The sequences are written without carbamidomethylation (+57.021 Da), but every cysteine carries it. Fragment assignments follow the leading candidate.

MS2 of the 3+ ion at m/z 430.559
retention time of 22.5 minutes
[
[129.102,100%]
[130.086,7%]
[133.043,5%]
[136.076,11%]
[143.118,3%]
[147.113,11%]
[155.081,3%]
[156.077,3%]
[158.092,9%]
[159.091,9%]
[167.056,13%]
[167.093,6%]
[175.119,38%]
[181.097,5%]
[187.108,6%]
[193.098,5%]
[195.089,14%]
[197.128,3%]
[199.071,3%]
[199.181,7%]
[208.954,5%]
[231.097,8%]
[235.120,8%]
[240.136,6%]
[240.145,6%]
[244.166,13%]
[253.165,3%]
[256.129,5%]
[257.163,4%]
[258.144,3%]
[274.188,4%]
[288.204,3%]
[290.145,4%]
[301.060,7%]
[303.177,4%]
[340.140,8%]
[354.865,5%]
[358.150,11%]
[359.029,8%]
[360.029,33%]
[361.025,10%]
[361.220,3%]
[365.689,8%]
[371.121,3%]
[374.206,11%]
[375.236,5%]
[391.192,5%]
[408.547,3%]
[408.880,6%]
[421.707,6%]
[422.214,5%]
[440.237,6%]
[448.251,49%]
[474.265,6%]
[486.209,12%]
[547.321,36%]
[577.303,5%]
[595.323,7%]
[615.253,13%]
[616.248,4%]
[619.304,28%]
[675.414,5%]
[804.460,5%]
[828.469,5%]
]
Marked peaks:
175.119,y1+ +R
274.188,y2+ +V
361.220,y3+ +S
448.251,y4+ +S
547.321,y5+ +V
675.414,y6+ +K
804.460,y7+ +E
195.089,b2+ +HG
358.150,b3+ +Y
486.209,b4+ +Q
615.253,b5+ +E
421.707,b7++ +KV
158.092,y1-NH3+
257.163,y2-NH3+
340.140,b3-H2O+
167.093,a2+
136.076,imm. Y
Top hit: HGYQEKVSSVR, probability 99%
Modifications: none; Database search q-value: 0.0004; From protein: Beta-crystallin B2 (CRYBB2, P43320); Location: 135-145; Precursor neutral mass: 1288.655 Da

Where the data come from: The sample was obtained from Homo sapiens. Sample conditions: material: lens fiber cells; extract: urea-insoluble fraction; lens region: inner nucleus. Proteins were digested with trypsin. Acquisition details: instrument Q Exactive, fragmentation HCD.